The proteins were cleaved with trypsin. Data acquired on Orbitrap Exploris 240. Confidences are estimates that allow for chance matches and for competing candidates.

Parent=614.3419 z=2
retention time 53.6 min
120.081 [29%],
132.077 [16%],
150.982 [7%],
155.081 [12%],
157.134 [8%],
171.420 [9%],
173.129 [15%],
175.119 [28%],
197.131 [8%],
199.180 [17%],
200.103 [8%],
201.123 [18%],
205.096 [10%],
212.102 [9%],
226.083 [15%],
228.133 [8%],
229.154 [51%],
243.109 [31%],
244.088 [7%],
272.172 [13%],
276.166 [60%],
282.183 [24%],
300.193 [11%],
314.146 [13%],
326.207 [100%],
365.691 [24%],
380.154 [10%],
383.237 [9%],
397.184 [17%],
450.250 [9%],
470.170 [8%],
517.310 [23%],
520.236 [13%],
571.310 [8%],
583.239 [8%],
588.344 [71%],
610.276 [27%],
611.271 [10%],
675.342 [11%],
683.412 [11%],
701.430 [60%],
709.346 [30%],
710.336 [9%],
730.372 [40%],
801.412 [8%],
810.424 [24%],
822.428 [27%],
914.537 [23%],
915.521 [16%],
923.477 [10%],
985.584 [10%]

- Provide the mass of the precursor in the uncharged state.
  First m/z − 1.00728, then × 2: 1226.669 Da.

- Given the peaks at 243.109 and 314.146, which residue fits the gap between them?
  The gap comes to 71.037. The residue that fits is alanine (A), residue mass 71.037.

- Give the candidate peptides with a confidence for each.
  NQATIFLGGPPL
ID confidence: 99%

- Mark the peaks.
  229.154  y2+
326.207  y3+
383.237  y4+
914.537  y9+
985.584  y10+
243.109  b2+
314.146  b3+
675.342  b6+
226.083  b2-NH3+
397.184  b4-H2O+
212.102  int(GGP)
228.133  int(LGG)
120.081  F immonium

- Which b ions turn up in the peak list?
  b2, b3 and b6.

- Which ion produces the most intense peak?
  At m/z 326.207 the ion is y3+, which denotes the last 3 residues (PPL), charge 1+.

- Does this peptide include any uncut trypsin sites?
  No missed cleavages.

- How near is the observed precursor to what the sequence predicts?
  Compared with the calculated m/z (614.3402), the error amounts to +2.7 ppm.